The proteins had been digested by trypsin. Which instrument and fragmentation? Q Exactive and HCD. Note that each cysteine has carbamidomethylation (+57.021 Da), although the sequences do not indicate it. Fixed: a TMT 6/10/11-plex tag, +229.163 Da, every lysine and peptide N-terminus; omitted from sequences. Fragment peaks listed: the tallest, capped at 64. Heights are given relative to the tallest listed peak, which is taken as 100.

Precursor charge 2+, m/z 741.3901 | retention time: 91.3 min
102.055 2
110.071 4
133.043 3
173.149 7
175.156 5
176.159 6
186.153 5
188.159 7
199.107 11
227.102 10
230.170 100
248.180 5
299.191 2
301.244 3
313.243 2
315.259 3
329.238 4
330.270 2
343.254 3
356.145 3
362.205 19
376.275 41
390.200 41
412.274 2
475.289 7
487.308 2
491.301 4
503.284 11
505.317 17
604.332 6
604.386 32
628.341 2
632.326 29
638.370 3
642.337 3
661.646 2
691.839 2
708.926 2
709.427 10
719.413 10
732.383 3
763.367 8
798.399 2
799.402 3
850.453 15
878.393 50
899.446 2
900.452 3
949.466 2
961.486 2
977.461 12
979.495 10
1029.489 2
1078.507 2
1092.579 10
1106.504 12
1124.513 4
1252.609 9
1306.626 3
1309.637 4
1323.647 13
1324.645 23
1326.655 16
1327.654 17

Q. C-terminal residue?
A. Lysine (K).

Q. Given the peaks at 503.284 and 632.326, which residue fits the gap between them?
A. The gap is 129.042, which matches glutamate (E), residue mass 129.043.

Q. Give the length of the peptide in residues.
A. Residues: 8.

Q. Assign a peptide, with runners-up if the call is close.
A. CLEMDVEK
Conf.: confident, 99%
Close rivals: none

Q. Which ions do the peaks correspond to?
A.
- 376.28: y1
- 505.32: y2
- 604.39: y3
- 719.41: y4
- 850.45: y5
- 979.50: y6
- 1092.58: y7
- 390.20: b1
- 503.28: b2
- 632.33: b3
- 763.37: b4
- 878.39: b5
- 977.46: b6
- 1106.50: b7
- 487.31: y2-H2O
- 961.49: y6-H2O
- 362.21: a1
- 475.29: a2
- 604.33: a3
- 949.47: a6
- 1078.51: a7
- 732.38: parent-H2O 2+
- 102.06: imm(E)
- 133.04: imm(C(cam))
- 230.17: tag ion

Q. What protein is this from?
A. Serine/threonine-protein kinase PAK 1 (Pak1, O88643), residues 501 to 508 (shared; other genes: 1).

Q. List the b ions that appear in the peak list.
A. b1, b2, b3, b4, b5, b6 and b7.

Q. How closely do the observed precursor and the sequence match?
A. Computed m/z 741.3908, giving -1.0 ppm error.